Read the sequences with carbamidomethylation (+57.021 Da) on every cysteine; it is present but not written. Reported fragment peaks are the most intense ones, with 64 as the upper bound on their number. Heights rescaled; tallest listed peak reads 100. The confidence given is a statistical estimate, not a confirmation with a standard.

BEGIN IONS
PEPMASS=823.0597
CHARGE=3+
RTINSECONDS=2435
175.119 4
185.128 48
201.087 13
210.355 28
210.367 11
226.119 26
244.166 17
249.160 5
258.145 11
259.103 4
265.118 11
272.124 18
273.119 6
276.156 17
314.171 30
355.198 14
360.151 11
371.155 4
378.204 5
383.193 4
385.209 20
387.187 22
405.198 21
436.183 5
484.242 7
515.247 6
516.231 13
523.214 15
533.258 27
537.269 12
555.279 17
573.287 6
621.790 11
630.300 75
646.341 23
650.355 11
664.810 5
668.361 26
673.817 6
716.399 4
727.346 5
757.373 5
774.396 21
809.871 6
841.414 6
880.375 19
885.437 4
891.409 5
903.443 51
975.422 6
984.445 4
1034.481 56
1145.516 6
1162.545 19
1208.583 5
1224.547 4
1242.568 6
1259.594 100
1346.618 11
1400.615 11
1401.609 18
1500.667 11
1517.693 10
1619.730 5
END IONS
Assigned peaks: y2 +EK (276.156), y3 +E (405.198), y4 +Q (533.258), y5 +L (646.341), y6 +Q (774.396), y7 +E (903.443), y8 +M (1034.481), y9 +Q (1162.545), y10 +P (1259.594), y10++ (630.300), y11 +S (1346.618), y11++ (673.817), y13 +GN (1517.693), y14++ +T (809.871), y15++ +Y (891.409), b2 +LA (185.128), b3 +E (314.171), b4 +A (385.209), b6 +ST (573.287), b12 (1208.583), y2-H2O (258.145), y3-H2O (387.187), y4-H2O (515.247), y4-NH3 (516.231), y6-NH3 (757.373), y7-H2O (885.437), y9-NH3 (1145.516), y10-NH3 (1242.568), y10-NH3++ (621.790), y11-H2O++ (664.810), y13-NH3 (1500.667), b6-H2O (555.279), b7-H2O (668.361), int(AE) (201.087), int(PQ) (226.119), int(GNS) (259.103), int(YT) (265.118), int(AEA) (272.124), int(TGN) (273.119), int(TGNS) (360.151), int(TIY) (378.204), int(YTGN) (436.183), int(PQMEQL) (727.346)
Peptide matches:
  LAEASTIYTGNSPQMEQLQEEK	confident, 99%
Formula: C104H167N27O40S
Calculated monoisotopic mass: 2466.1584 Da
Error: -0.5 ppm
Explained intensity: 79%
Bond coverage: 17 of 21
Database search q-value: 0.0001
Precursor neutral mass: 2466.157 Da

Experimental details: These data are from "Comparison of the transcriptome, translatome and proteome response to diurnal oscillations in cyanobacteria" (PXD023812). Derived from Synechocystis sp. PCC 6803 substr. GT-I. The sample: strain: PCC 6803 substrain GT-I; material: cells; medium: BG-11; setting: turbidostat photobioreactor, artificial day-night light regime, 7% CO2. The proteins underwent trypsin digestion. Instrument and fragmentation method: Q Exactive HF, HCD.